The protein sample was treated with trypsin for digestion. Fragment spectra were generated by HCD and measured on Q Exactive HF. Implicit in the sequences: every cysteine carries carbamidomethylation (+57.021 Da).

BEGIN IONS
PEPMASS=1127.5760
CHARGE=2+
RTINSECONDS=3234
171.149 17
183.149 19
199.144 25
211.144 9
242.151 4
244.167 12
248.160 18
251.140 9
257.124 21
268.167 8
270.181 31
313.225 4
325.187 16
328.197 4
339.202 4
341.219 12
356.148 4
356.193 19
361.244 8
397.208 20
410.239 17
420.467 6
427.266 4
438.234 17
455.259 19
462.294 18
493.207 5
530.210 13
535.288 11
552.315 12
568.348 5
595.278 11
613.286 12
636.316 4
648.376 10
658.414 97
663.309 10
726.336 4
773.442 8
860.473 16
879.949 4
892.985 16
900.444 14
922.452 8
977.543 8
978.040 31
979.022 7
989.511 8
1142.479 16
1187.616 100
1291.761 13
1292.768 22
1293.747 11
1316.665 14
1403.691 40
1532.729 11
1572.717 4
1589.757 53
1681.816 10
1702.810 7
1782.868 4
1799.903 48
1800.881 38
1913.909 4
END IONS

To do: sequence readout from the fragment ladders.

The precursor at m/z 1127.5760 with charge 2+ has a neutral mass of 2253.137 Da.

y series (read from the C-terminus; start 19.018, water plus a proton):
y2 248.160: +229.142 = a mass that would fit K + T
y3 361.244: +113.084 = L/I
y4 462.294: +101.050 = T
y6 658.414: +196.120 = a mass that would fit P + V
y7 773.442: +115.028 = D
y8 860.473: +87.031 = S
y9 989.511: +129.038 = E
y11 1187.616: +198.105 = a mass that would fit P + T
y12 1316.665: +129.049 = E
y13 1403.691: +87.026 = S
y14 1532.729: +129.038 = E
y15 1589.757: +57.028 = G
y17 1799.903: +210.146 = a mass that would fit L/I + P
How far from the last y ion to MH+? 454.24 = residues left unassigned

b series read N-terminus first; origin at a proton (1.007):
b2 199.144: +198.137 = a mass that would fit V + V
b3 270.181: +71.037 = A
b4 341.219: +71.038 = A
b5 455.259: +114.040 = N
b6 552.315: +97.056 = P

b 552.315 plus y 1589.757 differs from the neutral mass plus two protons by 113.08 = L/I

Reading, N- to C-terminus: {198.137}AANPLGESE{198.105}ESD{196.120}TL{229.142} (unresolved stretches are given as masses). L is written for L/I.

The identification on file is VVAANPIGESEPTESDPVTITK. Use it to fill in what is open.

The gap of 198.137 is VV, calculated 198.137.
The gap of 198.105 is PT, calculated 198.100.
The gap of 196.120 is PV, calculated 196.121.
The gap of 229.142 is TK, calculated 229.143.
Whole peptide: calculated 2253.138 Da, measured 2253.137.

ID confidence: 0.99
Explained peaks:
171.149 a2
183.149 int. PI-CO
199.144 b2
211.144 int. PI
242.151 int. VAA
248.160 y2
257.124 int. AAN
268.167 int. PIG
270.181 b3
313.225 a4
325.187 int. NPI
341.219 b4
356.193 int. VAAN
361.244 y3
397.208 int. PIGE
427.266 a5
438.234 b5-NH3
455.259 b5
462.294 y4
530.210 int. PTESD
535.288 b6-NH3
552.315 b6
613.286 int. PIGESE
648.376 b7-NH3
658.414 y6
773.442 y7
860.473 y8
900.444 y17++
989.511 y9
1187.616 y11
1316.665 y12
1403.691 y13
1532.729 y14
1572.717 y15-NH3
1589.757 y15
1782.868 y17-NH3
1799.903 y17
1913.909 y18